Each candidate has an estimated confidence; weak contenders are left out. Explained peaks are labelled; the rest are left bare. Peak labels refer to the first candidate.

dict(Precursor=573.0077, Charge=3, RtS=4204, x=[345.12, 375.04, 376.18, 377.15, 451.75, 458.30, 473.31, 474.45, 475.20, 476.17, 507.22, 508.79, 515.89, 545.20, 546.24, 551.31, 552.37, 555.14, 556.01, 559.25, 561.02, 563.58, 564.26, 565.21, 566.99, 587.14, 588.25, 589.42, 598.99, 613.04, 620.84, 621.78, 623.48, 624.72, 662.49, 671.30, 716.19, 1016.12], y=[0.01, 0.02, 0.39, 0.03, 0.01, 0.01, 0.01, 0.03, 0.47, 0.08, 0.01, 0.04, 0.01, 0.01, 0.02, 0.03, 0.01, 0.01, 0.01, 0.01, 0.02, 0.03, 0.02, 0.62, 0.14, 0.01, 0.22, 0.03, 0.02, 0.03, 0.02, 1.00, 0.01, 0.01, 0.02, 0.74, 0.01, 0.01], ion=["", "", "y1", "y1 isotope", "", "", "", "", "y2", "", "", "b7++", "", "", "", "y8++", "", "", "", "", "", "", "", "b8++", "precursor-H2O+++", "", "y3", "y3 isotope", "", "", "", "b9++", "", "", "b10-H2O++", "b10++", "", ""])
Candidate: [TMT6plex]-NC[Carbamidomethyl]LVGENLLVK[TMT6plex]
Match confidence: 0.99
Competing matches: none
PTMs: a TMT 6/10/11-plex tag on the N-terminus, carbamidomethylation on C2 and a TMT 6/10/11-plex tag on K11
Monoisotopic mass: 1716.0010 Da
Mass error: +0.2 ppm
Backbone bonds with an ion: 5 of 10
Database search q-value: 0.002
From protein: BDNF/NT-3 growth factors receptor (Ntrk2, P15209)
Location: 680-690
Taxon: Mus musculus
Measured neutral mass: 1716.001 Da
Order not fixed by the main ion series: N1-L3, V4-N7

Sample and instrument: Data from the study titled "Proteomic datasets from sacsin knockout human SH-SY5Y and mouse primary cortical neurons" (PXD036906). Species of origin: Mus musculus. Protease used: trypsin. The fragmentation method was CID. Expect fragment mass errors of up to 0.5 m/z.